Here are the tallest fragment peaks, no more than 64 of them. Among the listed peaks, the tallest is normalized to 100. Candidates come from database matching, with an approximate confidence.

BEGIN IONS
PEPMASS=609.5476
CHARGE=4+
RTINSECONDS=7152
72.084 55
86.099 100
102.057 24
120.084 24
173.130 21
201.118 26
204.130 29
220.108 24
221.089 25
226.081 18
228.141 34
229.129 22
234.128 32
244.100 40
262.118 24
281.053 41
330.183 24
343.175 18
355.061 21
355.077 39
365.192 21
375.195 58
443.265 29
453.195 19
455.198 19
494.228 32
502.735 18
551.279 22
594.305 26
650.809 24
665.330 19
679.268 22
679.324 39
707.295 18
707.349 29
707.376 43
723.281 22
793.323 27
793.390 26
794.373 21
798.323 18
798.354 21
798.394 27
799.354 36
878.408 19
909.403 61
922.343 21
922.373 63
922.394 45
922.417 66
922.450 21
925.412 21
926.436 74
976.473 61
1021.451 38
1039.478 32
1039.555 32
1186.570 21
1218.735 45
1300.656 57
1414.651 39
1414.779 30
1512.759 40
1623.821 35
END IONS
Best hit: VHQENANEVINFLQNDDHIGK at M+1 [moderate]; or VHQENANEVIDFLQNDDHIGK [very weak]
Precursor neutral mass: 2434.161 Da (M+1 peak)
Fragment matches for the first candidate: 86.10 imm. L/I | 102.06 imm. E | 204.13 y2 | 365.19 b3 | 375.20 internal-INF | 453.20 b8-NH3^2+ | 455.20 y8-NH3^2+ | 494.23 b4 | 502.74 b9-NH3^2+ | 551.28 y5-H2O | 650.81 y11^2+ | 679.32 b6 | 707.35 y12^2+ | 793.39 b7 | 798.39 y7 | 878.41 y15^2+ | 909.40 y8-NH3 | 922.39 b8 | 926.44 y8 | 1021.45 b9 | 1039.56 y9 | 1186.57 y10 | 1300.66 y11 | 1512.76 y13 | 1623.82 y14-H2O

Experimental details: Sample details: organism: Lactobacillus reuteri; strain: ATCC 23272; material: cell pellet; time: 60 h growth; medium: MRS broth, anaerobic. Proteins were subjected to digestion with trypsin. Instrument used: TripleTOF 5600.